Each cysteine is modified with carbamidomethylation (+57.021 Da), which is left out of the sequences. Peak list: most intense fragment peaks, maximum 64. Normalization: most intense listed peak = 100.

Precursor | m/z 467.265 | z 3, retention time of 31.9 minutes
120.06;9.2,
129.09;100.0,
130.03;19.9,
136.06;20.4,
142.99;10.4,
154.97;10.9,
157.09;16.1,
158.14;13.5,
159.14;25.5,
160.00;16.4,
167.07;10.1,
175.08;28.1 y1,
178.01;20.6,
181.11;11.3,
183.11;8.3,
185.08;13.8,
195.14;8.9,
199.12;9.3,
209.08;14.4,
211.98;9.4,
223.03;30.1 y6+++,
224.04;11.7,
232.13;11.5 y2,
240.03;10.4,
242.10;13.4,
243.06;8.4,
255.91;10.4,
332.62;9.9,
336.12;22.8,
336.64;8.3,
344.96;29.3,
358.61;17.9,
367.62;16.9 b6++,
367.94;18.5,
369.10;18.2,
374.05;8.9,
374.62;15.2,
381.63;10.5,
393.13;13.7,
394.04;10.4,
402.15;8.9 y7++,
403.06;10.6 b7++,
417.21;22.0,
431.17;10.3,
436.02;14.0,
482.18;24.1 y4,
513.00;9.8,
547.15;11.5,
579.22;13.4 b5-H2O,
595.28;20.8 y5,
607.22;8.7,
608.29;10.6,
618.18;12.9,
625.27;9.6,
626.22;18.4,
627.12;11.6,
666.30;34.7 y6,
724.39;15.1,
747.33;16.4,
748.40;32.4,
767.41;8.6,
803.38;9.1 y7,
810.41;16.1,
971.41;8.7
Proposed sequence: EEKPLHALLHGR, 99%
PTMs: none | Calculated mass: 1398.7732 Da | Backbone bonds with an ion: 6 of 11 | Neutral mass: 1398.773 Da

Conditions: The protease here was trypsin. Tandem mass spectra were obtained by HCD. Expect fragment mass errors of up to 0.5 m/z.